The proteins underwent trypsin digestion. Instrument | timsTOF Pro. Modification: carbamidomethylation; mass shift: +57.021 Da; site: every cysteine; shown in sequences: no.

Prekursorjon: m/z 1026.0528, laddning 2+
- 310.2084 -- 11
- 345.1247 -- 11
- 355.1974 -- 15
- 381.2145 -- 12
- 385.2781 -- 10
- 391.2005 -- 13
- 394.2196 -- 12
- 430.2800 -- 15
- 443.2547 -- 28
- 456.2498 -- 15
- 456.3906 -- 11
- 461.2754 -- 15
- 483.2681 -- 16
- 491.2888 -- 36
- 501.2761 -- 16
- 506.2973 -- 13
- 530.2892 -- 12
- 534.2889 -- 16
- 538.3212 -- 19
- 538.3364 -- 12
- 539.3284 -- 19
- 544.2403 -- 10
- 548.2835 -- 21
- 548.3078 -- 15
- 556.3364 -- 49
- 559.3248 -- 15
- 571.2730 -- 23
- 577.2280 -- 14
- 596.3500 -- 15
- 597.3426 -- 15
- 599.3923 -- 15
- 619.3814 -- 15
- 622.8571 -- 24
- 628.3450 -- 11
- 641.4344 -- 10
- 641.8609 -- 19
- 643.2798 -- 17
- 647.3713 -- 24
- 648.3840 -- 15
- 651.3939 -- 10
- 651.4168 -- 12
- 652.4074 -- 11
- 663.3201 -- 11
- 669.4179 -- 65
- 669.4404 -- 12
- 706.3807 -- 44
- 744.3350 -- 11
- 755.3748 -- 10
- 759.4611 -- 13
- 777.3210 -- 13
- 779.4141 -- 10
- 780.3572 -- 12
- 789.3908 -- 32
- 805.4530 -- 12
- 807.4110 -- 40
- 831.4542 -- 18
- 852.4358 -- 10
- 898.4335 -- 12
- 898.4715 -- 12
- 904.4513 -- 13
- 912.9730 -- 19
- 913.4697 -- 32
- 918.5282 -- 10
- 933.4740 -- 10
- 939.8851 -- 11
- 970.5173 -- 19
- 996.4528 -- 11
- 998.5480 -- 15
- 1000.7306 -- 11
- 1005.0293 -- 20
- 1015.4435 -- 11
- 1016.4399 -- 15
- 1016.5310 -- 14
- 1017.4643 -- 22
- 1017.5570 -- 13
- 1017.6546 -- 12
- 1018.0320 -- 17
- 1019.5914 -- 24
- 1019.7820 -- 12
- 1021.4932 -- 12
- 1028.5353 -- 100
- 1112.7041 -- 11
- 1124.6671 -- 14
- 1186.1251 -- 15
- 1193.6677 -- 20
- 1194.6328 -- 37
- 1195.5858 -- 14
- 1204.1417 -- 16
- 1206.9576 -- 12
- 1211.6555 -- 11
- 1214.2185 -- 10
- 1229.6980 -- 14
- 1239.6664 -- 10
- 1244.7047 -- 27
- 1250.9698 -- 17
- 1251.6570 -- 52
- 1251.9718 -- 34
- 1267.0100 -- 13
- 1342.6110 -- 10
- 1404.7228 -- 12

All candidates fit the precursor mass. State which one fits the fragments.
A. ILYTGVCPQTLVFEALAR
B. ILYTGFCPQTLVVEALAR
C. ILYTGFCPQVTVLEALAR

The answer is A.

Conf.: confident
Fragment ions: 430.2800 y4, 461.2754 int. TLVF, 491.2888 b4, 530.2892 b5-H2O, 548.3078 b5, 559.3248 y5, 619.3814 a6, 622.8571 y11²⁺, 647.3713 b6, 706.3807 y6, 779.4141 a7, 789.3908 b7-H2O, 805.4530 y7, 807.4110 b7, 831.4542 y15²⁺, 904.4513 b8, 912.9730 y16²⁺, 913.4697 y16²⁺ M+1, 918.5282 y8, 1017.5570 parent-NH3²⁺, 1019.5914 y9, 1244.7047 y11, 1404.7228 y12